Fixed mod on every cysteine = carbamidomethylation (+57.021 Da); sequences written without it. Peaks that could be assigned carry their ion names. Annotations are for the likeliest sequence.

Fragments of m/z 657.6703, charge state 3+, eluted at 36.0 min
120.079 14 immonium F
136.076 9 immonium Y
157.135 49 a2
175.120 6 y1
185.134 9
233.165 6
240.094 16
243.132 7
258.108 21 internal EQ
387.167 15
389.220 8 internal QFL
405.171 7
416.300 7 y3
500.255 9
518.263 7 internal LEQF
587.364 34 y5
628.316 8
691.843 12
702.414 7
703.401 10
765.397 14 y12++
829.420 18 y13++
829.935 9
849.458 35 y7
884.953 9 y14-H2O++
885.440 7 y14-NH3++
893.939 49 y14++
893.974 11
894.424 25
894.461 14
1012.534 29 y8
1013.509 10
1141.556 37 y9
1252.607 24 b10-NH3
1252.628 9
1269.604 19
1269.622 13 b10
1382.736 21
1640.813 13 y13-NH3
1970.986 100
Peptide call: ALEQFLQEYFDGNLKR (confidence 99%)
Modified residues: none | Precursor mass error: -0.4 ppm | Intensity explained: 55% | Cleavages seen: 10 of 15 | Protein: Protein disulfide-isomerase A3 (Pdia3, P27773) | Residues: 348-363 | Protein's organism: Mus musculus

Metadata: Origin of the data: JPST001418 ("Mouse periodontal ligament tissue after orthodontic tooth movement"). The sample was taken from Mus musculus. Sample conditions: strain: C57BL/6J; material: periodontal ligament, distal side (tension); treatment: orthodontic tooth movement (Ni-Ti coil spring, 25 gf); time: 14 days. The digest was prepared with trypsin. Spectra were acquired on TripleTOF 5600.